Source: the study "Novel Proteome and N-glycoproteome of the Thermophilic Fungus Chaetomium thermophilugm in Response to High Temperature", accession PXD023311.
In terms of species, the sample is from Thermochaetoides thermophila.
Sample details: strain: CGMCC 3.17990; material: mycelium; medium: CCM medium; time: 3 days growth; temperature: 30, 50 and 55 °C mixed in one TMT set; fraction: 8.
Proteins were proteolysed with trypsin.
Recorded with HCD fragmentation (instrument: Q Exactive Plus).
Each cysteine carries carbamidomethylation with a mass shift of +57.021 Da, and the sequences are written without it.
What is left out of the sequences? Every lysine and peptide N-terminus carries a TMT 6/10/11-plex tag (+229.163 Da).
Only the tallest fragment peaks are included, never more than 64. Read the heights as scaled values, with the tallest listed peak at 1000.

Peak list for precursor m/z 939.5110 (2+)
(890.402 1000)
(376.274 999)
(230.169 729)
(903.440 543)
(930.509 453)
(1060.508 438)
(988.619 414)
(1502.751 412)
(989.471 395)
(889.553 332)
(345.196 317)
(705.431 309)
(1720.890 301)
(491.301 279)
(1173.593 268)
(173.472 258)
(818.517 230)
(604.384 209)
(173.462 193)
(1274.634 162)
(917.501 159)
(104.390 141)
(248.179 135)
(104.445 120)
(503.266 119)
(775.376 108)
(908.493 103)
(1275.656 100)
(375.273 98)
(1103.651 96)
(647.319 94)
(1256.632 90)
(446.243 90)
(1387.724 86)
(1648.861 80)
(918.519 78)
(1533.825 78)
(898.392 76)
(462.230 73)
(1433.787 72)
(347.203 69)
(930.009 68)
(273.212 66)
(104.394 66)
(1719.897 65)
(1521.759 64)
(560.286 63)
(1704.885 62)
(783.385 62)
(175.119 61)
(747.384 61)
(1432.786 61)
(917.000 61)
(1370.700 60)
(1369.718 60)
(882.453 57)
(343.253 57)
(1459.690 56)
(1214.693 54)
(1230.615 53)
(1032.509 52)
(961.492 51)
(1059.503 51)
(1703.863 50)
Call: DTGGSQDVALTIDK (high)
Modified residues: only the fixed ones
Theoretical neutral mass: 1877.0148 Da
Mass error: -3.9 ppm
Share of listed intensity explained: 70%
Taxon: Chaetomium thermophilum
Stretches of unproven order: none
Peak labels:
b7 890.402
y1 376.274
intact tag 230.169
prec-H2O++ 930.509
b9 1060.508
y7 988.619
b13 1502.751
b8 989.471
y6 889.553
b1 345.196
y4 705.431
y2 491.301
b10 1173.593
y5 818.517
y3 604.384
b11 1274.634
b3 503.266
b6 775.376
y8 1103.651
b5 647.319
b11-H2O 1256.632
b2 446.243
b12 1387.724
y13 1533.825
y12 iso1 1433.787
b4 560.286
a6 747.384
y12 1432.786
b12-NH3 1370.700
b12-H2O 1369.718
a9 1032.509